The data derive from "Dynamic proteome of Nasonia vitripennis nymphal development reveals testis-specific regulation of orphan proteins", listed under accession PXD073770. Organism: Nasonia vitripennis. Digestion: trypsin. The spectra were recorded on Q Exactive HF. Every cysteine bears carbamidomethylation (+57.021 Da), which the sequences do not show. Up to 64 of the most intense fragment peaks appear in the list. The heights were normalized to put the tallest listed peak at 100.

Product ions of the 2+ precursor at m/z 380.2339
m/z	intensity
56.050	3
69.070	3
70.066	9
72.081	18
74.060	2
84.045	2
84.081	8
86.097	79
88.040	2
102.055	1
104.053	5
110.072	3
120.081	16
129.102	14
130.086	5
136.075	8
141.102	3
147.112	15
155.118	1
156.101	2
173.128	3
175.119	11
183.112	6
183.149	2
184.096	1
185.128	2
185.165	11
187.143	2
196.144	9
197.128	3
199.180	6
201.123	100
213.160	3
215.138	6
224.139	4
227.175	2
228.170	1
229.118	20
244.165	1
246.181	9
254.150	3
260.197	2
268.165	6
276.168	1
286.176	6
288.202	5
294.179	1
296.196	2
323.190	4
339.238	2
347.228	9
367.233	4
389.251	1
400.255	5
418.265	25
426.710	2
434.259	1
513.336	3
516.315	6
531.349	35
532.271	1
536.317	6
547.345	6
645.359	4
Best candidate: DLIATVK (99%)
Formula: C34H62N8O11
Calculated mass: 758.4538 Da
Precursor mass error: -0.7 ppm
Intensity explained: 69%
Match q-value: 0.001
Peak annotations: {"imm(V)": 72.08, "imm(T)": 74.06, "imm(K-NH3)": 84.08, "imm(L/I)": 86.10, "a1": 88.04, "y1-H2O": 129.10, "y1-NH3": 130.09, "y1": 147.11, "int. IA": 185.13, "int. LI-CO": 199.18, "a2": 201.12, "int. LI": 227.18, "y2-H2O": 228.17, "b2": 229.12, "y2": 246.18, "int. IAT-H2O": 268.17, "int. IAT": 286.18, "y3": 347.23, "y4-H2O": 400.26, "y4": 418.27, "y5-H2O": 513.34, "y5": 531.35}